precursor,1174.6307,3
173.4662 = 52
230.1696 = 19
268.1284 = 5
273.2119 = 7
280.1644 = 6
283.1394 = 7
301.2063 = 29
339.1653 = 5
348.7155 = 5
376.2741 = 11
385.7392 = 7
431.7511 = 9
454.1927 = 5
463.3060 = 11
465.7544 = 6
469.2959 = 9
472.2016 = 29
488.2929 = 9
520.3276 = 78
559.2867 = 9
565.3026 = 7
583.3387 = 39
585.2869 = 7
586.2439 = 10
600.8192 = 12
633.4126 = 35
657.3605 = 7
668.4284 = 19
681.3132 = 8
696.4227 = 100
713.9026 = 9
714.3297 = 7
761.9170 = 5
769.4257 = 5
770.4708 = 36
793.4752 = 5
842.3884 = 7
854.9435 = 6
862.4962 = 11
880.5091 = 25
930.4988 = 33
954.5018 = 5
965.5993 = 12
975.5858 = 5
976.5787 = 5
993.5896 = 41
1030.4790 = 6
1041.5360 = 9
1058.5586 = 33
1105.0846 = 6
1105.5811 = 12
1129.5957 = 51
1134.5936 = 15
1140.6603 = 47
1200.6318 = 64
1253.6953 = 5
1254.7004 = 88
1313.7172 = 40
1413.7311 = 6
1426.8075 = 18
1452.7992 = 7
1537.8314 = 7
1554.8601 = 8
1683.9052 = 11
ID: [TMT6plex]-APANLPSIFNPTSADIEQLLAAQC[Carbamidomethyl]HIGSK[TMT6plex]
Assignment confidence: 0.99
Molecular formula: C150[13C]8H255N39[15N]2O47S | Explained intensity: 85% | Cleavages seen: 23 of 28 | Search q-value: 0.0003 | Species: Chaetomium thermophilum | Observed mass: 3520.870 Da | Order not fixed by the main ion series: P2-A3, P11-T12, S13-I16
Fragment ions: 376.2741 = y1+, 463.3060 = y2+, 520.3276 = y3+, 633.4126 = y4+, 770.4708 = y5+, 385.7392 = y5++, 930.4988 = y6+, 465.7544 = y6++, 1058.5586 = y7+, 1129.5957 = y8+, 565.3026 = y8++, 1200.6318 = y9+, 600.8192 = y9++, 1313.7172 = y10+, 657.3605 = y10++, 1426.8075 = y11+, 713.9026 = y11++, 1554.8601 = y12+, 1683.9052 = y13+, 1134.5936 = y19++, 1413.7311 = y24++, 301.2063 = b1+, 469.2959 = b3+, 583.3387 = b4+, 696.4227 = b5+, 793.4752 = b6+, 880.5091 = b7+, 993.5896 = b8+, 1140.6603 = b9+, 1254.7004 = b10+, 1452.7992 = b12+, 1041.5360 = y7-NH3+, 1537.8314 = y12-NH3+, 769.4257 = y12-NH3++, 862.4962 = b7-H2O+, 975.5858 = b8-H2O+, 273.2119 = a1+, 668.4284 = a5+, 965.5993 = a8+, 283.1394 = int(PAN), 472.2016 = int(PTSAD), 559.2867 = int(PSIFN), 585.2869 = int(PTSADI), 230.1696 = intact tag

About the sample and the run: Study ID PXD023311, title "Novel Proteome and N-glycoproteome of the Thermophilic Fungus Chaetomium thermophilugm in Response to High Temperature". organism=Thermochaetoides thermophila. Cleaved with trypsin. The fragmentation method was HCD, and the measurements were made on Q Exactive Plus.